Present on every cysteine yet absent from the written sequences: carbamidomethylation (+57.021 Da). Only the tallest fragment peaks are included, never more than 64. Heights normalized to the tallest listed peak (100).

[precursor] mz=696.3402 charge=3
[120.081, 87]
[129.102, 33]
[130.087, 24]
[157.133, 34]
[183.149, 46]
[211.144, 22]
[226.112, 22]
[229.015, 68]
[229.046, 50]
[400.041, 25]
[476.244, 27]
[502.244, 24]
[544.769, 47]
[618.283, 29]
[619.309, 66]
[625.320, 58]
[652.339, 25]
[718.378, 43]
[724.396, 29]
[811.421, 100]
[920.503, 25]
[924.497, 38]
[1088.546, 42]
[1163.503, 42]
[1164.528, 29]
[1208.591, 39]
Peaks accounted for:
y5 625.320
y6 724.396
y7 811.421
y8 924.497
b5 619.309
b6 718.378
y1-H2O 129.102
y1-NH3 130.087
immonium F 120.081
Matches:
* KDFEVVDSDQISVSDLYK | probable
Formula: C92H143N21O34 | Monoisotopic mass: 2086.0106 Da | Precursor error: -5.7 ppm | Share of listed intensity explained: 44% | Bonds covered: 6 of 17 | Source protein: Dedicator of cytokinesis protein 3 (DOCK3, Q8IZD9) | Protein's organism: Homo sapiens

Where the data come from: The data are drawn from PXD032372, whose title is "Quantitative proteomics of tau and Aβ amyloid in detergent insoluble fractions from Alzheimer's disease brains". Derived from Homo sapiens. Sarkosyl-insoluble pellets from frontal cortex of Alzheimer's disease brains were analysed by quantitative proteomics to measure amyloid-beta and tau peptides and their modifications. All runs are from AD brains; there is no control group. Conditions of this sample: material: frontal cortex; clinical group: Alzheimer's disease. The proteins were cleaved with trypsin. The spectra come from Orbitrap Eclipse, and fragmentation was by HCD.